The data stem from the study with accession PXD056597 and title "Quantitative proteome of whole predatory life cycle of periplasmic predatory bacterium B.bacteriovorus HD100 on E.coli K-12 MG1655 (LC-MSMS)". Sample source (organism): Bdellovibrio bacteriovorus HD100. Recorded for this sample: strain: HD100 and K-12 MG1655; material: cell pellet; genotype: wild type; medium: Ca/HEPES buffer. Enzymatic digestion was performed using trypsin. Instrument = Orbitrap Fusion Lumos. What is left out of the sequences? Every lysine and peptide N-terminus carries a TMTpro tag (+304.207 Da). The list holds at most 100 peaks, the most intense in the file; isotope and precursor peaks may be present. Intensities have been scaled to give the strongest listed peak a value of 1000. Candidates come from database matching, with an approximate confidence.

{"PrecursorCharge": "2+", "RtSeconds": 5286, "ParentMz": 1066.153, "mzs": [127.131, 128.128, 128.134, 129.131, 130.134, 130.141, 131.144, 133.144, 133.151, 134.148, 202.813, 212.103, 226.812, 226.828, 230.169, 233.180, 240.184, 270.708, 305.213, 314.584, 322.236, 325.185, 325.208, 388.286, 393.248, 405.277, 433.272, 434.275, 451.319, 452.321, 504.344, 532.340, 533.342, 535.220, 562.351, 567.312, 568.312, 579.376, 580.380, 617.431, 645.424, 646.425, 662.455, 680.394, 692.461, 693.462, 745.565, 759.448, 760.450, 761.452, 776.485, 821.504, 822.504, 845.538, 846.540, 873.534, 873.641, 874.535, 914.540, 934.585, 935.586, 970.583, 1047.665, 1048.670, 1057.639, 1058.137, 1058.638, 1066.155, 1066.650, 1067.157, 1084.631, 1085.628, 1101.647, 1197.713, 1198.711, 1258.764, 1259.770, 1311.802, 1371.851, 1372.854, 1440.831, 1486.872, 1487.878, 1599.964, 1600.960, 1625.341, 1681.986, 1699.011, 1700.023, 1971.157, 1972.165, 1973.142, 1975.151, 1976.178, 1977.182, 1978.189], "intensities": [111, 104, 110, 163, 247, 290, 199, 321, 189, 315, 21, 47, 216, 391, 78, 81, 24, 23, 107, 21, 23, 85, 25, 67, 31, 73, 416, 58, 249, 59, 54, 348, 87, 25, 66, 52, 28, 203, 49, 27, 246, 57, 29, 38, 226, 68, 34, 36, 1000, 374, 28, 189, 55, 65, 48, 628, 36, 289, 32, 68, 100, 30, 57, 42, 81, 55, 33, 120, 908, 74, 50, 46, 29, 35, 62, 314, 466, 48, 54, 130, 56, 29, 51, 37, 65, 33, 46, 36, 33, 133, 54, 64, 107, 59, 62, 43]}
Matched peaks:
- y1 +K, 451.319
- y2 +Q, 579.376
- y3 +L, 692.461
- y4 +E, 821.504
- y5 +I, 934.585
- y6 +L, 1047.665
- y8 +PN, 1258.764
- y9 +I, 1371.851
- y10 +D, 1486.872
- y11 +I, 1599.964
- b1 +Q, 433.272
- b2 +V, 532.340
- b3 +I, 645.424
- b4 +D, 760.450
- b5 +I, 873.534
- b6 +P, 970.583
- b7 +N, 1084.631
- b8 +L, 1197.713
- y2-NH3, 562.351
- y12-NH3, 1681.986
- a1, 405.277
- a2, 504.344
- a3, 617.431
- a5, 845.538
- p-NH3 2+, 1057.639
- p 2+, 1066.155
- PN internal, 212.103
- IPN internal, 325.185
- PNLIE internal, 567.312
- PNLIEL internal, 680.394
- cleaved tag, 305.213
- reporter, 127.131
- reporter, 128.128
- reporter, 128.134
- reporter, 129.131
- reporter, 130.134
- reporter, 130.141
- reporter, 131.144
- reporter, 133.144
- reporter, 133.151
- reporter, 134.148
- b1 isotope, 434.275
- y1 isotope, 452.321
- b2 isotope, 533.342
- PNLIE internal isotope, 568.312
- y2 isotope, 580.380
- b3 isotope, 646.425
- y3 isotope, 693.462
- b4 isotope, 761.452
- y4 isotope, 822.504
- a5 isotope, 846.540
- b5 isotope, 874.535
- y6 isotope, 1048.670
- p-NH3 2+ isotope, 1058.137
- p-NH3 2+ 2nd isotope, 1058.638
- b7 isotope, 1085.628
- y8 isotope, 1259.770
- y10 isotope, 1487.878
- y11 isotope, 1600.960
Ranking: {"QVIDIPNLIELQK": 0.99}
Mods: only the fixed ones
Chemical formula: C85[13C]14H169N19[15N]4O27
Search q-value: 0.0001
Measured neutral mass: 2130.291 Da